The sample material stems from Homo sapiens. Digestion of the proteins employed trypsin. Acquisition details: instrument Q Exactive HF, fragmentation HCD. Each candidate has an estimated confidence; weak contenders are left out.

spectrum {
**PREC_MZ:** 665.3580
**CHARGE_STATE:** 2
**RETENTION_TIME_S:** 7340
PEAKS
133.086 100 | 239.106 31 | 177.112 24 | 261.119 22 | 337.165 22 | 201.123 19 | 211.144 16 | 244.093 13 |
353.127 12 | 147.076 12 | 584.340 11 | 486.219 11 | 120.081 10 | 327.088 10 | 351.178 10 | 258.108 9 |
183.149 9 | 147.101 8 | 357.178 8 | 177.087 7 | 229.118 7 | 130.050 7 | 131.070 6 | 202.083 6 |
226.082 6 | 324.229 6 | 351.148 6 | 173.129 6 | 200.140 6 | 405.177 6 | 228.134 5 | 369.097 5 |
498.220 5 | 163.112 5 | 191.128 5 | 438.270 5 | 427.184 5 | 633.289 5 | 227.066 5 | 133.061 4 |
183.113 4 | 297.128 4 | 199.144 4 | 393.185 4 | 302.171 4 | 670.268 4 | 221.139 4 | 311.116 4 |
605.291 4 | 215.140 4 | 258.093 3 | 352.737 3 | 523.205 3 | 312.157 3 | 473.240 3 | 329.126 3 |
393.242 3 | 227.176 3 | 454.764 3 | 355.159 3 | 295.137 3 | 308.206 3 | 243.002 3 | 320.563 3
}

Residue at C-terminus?
It is glutamine (Q).

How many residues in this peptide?
Residue count: 11.

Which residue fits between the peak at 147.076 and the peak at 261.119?
The observed gap, 114.043, agrees with the residue mass of asparagine (N), 114.043.

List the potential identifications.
{"DLQEFIPLINQ": "confident, 99%"}

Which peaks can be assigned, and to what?
120.08 [immonium F] | 130.05 [y1-NH3] | 147.08 [y1] | 201.12 [a2] | 229.12 [b2] | 244.09 [y2-NH3] | 261.12 [y2] | 324.23 [int IPL] | 357.18 [b3] | 405.18 [int QEF] | 438.27 [int PLIN] | 486.22 [b4] | 584.34 [y5] | 605.29 [a5] | 633.29 [b5]

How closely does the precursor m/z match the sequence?
m/z calculated: 665.3561. Resulting error: +2.9 ppm.

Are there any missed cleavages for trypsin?
No site was missed.